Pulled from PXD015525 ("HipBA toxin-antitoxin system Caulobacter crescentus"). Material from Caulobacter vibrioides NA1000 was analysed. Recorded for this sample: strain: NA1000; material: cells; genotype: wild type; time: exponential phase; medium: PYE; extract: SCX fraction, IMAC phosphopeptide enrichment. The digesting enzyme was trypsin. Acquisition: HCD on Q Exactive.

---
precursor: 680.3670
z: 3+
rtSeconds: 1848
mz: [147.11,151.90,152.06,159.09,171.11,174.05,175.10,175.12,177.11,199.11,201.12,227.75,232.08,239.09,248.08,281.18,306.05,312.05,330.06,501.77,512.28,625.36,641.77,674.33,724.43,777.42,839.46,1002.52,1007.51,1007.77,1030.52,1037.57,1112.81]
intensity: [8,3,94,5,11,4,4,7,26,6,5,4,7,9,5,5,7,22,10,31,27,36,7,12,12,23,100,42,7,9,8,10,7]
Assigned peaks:
m/z 147.11: y1 +K
m/z 777.42: y7
m/z 1002.52: y9 +PQ
m/z 501.77: y9++
m/z 512.28: b4
m/z 625.36: b5 +I
m/z 724.43: b6 +V
m/z 839.46: b7 +D
m/z 1037.57: b9 +PT
m/z 171.11: PT-CO internal
m/z 199.11: PT internal
m/z 201.12: TV internal
Putative peptide: [+27.9949]-RVLDIVDPTPQTVDALMK
Estimated confidence: long shot
Next best: -
Precursor neutral mass: 2038.079 Da